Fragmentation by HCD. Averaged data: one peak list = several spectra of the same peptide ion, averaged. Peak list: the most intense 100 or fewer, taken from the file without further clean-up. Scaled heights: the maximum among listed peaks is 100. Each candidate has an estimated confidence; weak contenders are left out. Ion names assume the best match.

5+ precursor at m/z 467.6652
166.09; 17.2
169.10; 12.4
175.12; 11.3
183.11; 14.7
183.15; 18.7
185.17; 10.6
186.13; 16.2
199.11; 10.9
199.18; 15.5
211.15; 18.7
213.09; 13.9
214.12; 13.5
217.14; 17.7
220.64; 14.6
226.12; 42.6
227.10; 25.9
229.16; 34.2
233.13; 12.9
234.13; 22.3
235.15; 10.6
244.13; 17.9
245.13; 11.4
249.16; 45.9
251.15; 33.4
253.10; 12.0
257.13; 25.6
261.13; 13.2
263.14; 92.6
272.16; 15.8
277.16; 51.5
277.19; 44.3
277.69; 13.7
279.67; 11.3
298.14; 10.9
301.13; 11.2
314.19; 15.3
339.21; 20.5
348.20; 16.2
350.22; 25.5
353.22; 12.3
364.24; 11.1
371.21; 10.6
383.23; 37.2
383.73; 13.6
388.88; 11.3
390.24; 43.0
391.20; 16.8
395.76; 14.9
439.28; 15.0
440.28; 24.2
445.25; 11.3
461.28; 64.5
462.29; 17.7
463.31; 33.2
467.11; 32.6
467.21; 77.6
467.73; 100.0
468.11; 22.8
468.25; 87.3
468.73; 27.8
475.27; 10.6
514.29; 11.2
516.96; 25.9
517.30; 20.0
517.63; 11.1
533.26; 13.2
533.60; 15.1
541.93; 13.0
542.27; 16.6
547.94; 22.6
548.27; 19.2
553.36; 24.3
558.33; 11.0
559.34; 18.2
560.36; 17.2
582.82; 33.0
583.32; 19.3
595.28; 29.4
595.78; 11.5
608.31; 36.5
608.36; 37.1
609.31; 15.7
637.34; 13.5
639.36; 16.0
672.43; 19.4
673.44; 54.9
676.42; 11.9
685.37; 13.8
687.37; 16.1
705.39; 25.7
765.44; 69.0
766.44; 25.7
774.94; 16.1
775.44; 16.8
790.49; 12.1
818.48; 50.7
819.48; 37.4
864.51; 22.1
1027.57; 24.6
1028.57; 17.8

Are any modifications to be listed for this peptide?
No, none to report.

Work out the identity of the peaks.
440.28 is y3 | 220.64 is y3²⁺ | 553.36 is y4 | 277.19 is y4²⁺ | 765.44 is y6 | 383.23 is y6²⁺ | 864.51 is y7 | 1027.57 is y8 | 514.29 is y8²⁺ | 582.82 is y9²⁺ | 388.88 is y9³⁺ | 639.36 is y10²⁺ | 774.94 is y13²⁺ | 516.96 is y13³⁺ | 277.16 is b2 | 390.24 is b3 | 558.33 is b5 | 687.37 is b6 | 249.16 is a2 | 272.16 is int SAL | 298.14 is int APE | 364.24 is int LLH | 277.69 is y4²⁺+i | 383.73 is y6²⁺+i | 517.30 is y13³⁺+i | 517.63 is y13³⁺+2i | 583.32 is y9²⁺+i | 766.44 is y6+i | 775.44 is y13²⁺+i | 1028.57 is y8+i

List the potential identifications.
1. YLLAPEVSALLHYVPDLHRK [0.99]

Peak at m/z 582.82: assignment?
The ion observed at m/z 582.82 is y9²⁺. It represents the last 9 residues (HYVPDLHRK), charge 2+.